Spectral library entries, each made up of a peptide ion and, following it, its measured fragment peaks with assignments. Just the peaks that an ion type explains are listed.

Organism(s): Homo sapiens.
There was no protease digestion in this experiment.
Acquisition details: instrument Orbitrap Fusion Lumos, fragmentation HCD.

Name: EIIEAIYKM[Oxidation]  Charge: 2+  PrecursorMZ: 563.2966
215.139 / 100% <a2>
243.134 / 69% <b2>
770.376 / 55% <y6>
457.212 / 53% <y3>
641.333 / 52% <y5>
883.460 / 48% <y7>
294.148 / 39% <y2>
292.166 / 30% <internal YK>
570.296 / 28% <y4>
314.171 / 20% <internal IEA>
338.208 / 20% <b3-H2O>
752.367 / 16% <y6-H2O>
136.076 / 16% <imm Y>
166.053 / 13% <y1>
706.377 / 13% <y6-CH4SO>
819.461 / 11% <y7-CH4SO>
467.249 / 10% <b4-H2O>
225.124 / 10% <b2-H2O>
577.334 / 7% <y5-CH4SO>
538.287 / 7% <b5-H2O>
427.256 / 7% <internal IIEA>
477.234 / 6% <internal EAIY>
356.218 / 6% <b3>
556.298 / 5% <b5>
393.212 / 5% <y3-CH4SO>
201.087 / 3% <internal EA>
Assignment confidence: 99%

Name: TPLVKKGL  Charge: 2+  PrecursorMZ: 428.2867
377.763 / 100% <y7++>
657.467 / 35% <y6>
544.382 / 34% <y5>
171.113 / 21% <a2>
317.219 / 18% <y3>
445.314 / 18% <y4>
419.282 / 13% <precursor-H2O++>
183.149 / 13% <internal PL-CO>
199.108 / 11% <b2>
329.237 / 9% <y6++>
754.520 / 9% <y7>
211.144 / 8% <internal PL>
257.197 / 8% <internal KK>
312.192 / 7% <b3>
469.350 / 5% <internal LVKK>
228.171 / 5% <internal VK>
189.124 / 4% <y2>
566.403 / 3% <internal PLVKK>
294.181 / 3% <b3-H2O>
356.265 / 3% <internal VKK>
310.213 / 3% <internal PLV>
132.102 / 3% <y1>
411.261 / 3% <b4>
438.309 / 2% <internal PLVK>
623.426 / 2% <internal PLVKKG>
639.456 / 2% <a6>
667.454 / 2% <b6>
362.739 / 2% <b7++>
383.267 / 2% <a4>
341.255 / 1% <internal LVK>
724.472 / 1% <b7>
Assignment confidence: 99%

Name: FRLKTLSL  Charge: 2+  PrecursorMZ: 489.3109
219.134 / 100% <y2>
759.488 / 81% <b6>
480.307 / 39% <precursor-H2O++>
120.081 / 39% <imm F>
423.763 / 37% <b7++>
132.102 / 34% <y1>
731.493 / 34% <a6>
380.247 / 34% <b6++>
545.357 / 34% <b4>
414.759 / 28% <b7-H2O++>
646.405 / 24% <b5>
201.123 / 22% <y2-H2O>
187.144 / 20% <internal TL-CO>
628.393 / 15% <b5-H2O>
287.150 / 13% <b2-NH3>
828.509 / 13% <b7-H2O>
371.242 / 13% <b6-H2O++>
215.139 / 12% <internal TL>
846.520 / 12% <b7>
674.445 / 9% <y6>
197.129 / 9% <internal TL-H2O>
304.177 / 7% <b2>
323.705 / 7% <b5++>
Assignment confidence: 99%

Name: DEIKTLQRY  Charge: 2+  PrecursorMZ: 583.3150
680.373 / 100% <y5>
808.468 / 76% <y6>
245.077 / 51% <b2>
461.279 / 28% <y7++>
404.738 / 25% <y6++>
579.325 / 23% <y4>
921.552 / 17% <y7>
217.082 / 15% <a2>
574.804 / 15% <precursor-NH3++>
574.310 / 11% <precursor-H2O++>
466.241 / 10% <y3>
242.186 / 10% <internal IK>
516.796 / 9% <y8-H2O++>
525.801 / 9% <y8++>
358.161 / 8% <b3>
492.778 / 8% <b8++>
338.182 / 7% <y2>
215.139 / 6% <internal TL>
452.274 / 6% <y7-H2O++>
791.442 / 5% <y6-NH3>
662.363 / 5% <y5-H2O>
243.134 / 5% <internal EI>
587.304 / 5% <b5>
396.224 / 3% <y6-NH3++>
136.076 / 3% <imm Y>
790.460 / 3% <y6-H2O>
330.165 / 2% <a3>
321.156 / 2% <y2-NH3>
700.388 / 2% <b6>
395.734 / 2% <y6-H2O++>
663.351 / 2% <y5-NH3>
499.299 / 2% <internal TLQR>
486.255 / 2% <b4>
569.289 / 2% <b5-H2O>
Assignment confidence: 99%